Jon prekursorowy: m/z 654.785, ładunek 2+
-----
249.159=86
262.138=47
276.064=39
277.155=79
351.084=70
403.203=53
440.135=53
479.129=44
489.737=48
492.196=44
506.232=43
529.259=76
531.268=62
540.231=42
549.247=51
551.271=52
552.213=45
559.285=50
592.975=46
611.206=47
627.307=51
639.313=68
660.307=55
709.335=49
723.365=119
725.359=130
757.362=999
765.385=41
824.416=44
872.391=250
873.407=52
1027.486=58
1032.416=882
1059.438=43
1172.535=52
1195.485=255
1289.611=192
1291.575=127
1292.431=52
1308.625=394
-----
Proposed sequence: IYC(+57.02)DPEQNNR, probability 99%
Modified residues: carbamidomethylation on C3
Chemical formula: C53H81N17O20S
Calculated mass: 1307.5564 Da
Bond coverage: 7 of 9
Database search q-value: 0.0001
Species: Homo sapiens
Measured neutral mass: 1307.555 Da
Order not shown by the fragments: N8-R10
Identified fragments:
249.16 a2
276.06 int(C(+57.02)D)
277.16 b2
403.20 y3
531.27 y4
552.21 b4
660.31 y5
757.36 y6
872.39 y7
1032.42 y8
1195.49 y9

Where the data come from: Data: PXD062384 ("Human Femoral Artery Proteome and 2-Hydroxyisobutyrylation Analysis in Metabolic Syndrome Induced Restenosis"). This one is from Homo sapiens. Protease used: trypsin. The mass spectrometer was timsTOF Pro. Note that fragments of known charge are reported as if singly charged.